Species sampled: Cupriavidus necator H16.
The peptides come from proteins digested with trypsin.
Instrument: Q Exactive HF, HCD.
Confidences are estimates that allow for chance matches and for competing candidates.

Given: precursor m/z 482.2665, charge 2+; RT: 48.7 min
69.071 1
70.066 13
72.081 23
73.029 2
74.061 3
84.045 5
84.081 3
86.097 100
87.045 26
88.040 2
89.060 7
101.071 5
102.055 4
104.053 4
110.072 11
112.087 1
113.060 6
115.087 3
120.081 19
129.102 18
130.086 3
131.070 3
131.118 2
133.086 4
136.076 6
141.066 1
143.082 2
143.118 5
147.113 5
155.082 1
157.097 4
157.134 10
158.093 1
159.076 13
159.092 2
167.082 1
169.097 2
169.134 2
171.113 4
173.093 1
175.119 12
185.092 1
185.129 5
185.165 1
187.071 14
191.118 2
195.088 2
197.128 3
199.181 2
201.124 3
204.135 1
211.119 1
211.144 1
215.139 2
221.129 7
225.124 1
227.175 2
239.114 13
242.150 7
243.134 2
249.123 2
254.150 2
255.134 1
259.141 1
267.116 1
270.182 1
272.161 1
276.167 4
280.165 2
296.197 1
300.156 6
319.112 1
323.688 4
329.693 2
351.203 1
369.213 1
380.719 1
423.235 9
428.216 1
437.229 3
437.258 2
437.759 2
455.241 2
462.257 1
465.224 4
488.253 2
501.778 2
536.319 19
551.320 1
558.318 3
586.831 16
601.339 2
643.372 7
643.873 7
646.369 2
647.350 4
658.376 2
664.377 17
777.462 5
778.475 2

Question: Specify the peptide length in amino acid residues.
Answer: Residue count: 8.

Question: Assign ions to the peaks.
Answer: 175.12 [y1+ +R], 276.17 [y2+ +T], 423.24 [y3+ +F], 536.32 [y4+ +L], 664.38 [y5+ +Q], 777.46 [y6+ +L], 187.07 [b2+ +DA], 300.16 [b3+ +L], 428.22 [b4+ +Q], 158.09 [y1-NH3+], 259.14 [y2-NH3+], 646.37 [y5-H2O+], 647.35 [y5-NH3+], 323.69 [y5-H2O++], 380.72 [y6-NH3++], 88.04 [a1+], 159.08 [a2+], 272.16 [a3+], 157.13 [internal-AL-CO], 185.13 [internal-AL], 221.13 [internal-FT-CO], 242.15 [internal-LQ], 249.12 [internal-FT], 74.06 [T immonium], 84.05 [Q-NH3 immonium], 86.10 [L/I immonium], 101.07 [Q immonium], 112.09 [R-NH3 immonium], 120.08 [F immonium]

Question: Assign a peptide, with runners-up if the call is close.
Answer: DALQLFTR (prob. 99%)